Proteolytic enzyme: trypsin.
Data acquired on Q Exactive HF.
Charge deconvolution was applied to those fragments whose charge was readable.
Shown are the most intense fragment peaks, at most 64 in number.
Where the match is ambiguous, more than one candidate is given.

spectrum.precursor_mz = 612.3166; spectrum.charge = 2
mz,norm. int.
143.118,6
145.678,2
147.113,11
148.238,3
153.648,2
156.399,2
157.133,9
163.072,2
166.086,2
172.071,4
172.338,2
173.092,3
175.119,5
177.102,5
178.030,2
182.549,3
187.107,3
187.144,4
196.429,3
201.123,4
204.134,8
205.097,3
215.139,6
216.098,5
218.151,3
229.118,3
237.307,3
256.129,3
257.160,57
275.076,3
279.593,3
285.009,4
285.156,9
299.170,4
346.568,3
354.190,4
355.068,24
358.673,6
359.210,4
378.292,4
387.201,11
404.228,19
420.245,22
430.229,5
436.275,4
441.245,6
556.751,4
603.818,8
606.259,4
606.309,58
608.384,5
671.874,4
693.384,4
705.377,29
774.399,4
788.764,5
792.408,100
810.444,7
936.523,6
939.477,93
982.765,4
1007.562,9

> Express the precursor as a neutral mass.
Result 1222.619 Da; calc: (m/z − 1.00728) × 2.

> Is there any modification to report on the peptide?
No, none.

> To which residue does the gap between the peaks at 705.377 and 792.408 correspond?
Gap of 87.031 observed, consistent with residue mass 87.032 for serine (S).

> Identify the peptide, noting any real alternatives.
GGGLFSVGETTAK
How sure: 0.99

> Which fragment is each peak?
147.113: y1+; 218.151: y2+; 420.245: y4+; 606.309: y6+; 705.377: y7+; 792.408: y8+; 939.477: y9+; 172.071: b3+; 285.156: b4+; 201.123: y2-NH3+; 774.399: y8-H2O+; 257.160: a4+; 173.092: internal-TA; 187.107: internal-SV

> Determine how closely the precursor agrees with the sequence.
Calculation gives m/z 612.3170, hence an error of -0.6 ppm.